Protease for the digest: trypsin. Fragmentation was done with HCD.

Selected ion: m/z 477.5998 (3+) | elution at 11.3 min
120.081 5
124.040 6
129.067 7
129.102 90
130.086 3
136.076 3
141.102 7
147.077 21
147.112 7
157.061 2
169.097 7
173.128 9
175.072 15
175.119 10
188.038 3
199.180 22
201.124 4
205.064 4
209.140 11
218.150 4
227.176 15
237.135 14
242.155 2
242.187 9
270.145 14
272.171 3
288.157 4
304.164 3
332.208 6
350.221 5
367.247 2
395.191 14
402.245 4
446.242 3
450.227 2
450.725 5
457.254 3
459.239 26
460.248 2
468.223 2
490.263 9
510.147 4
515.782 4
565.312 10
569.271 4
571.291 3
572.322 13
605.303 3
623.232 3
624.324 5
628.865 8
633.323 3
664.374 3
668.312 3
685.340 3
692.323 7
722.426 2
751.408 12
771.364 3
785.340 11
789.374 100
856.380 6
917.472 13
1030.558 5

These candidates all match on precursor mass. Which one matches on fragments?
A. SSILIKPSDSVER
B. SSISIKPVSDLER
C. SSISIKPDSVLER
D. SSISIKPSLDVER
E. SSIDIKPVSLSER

Candidate A. Matched ions (b and y): 14 for A, 6 for B, 6 for C, 6 for D and 6 for E.

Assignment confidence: almost certain, 99%
Matched peaks: 147.077 (a2+), 157.061 (b2-H2O+), 173.128 (internal-SI-CO), 175.072 (b2+), 175.119 (y1+), 199.180 (internal-IL-CO), 201.124 (internal-SI), 227.176 (internal-IL), 242.187 (internal-IK), 270.145 (b3-H2O+), 288.157 (b3+), 304.164 (y2+), 395.191 (y7++), 450.725 (y8-NH3++), 459.239 (y8++), 490.263 (y4+), 515.782 (y9++), 572.322 (y10++), 628.865 (y11++), 692.323 (y6+), 771.364 (y7-H2O+), 789.374 (y7+), 917.472 (y8+), 1030.558 (y9+)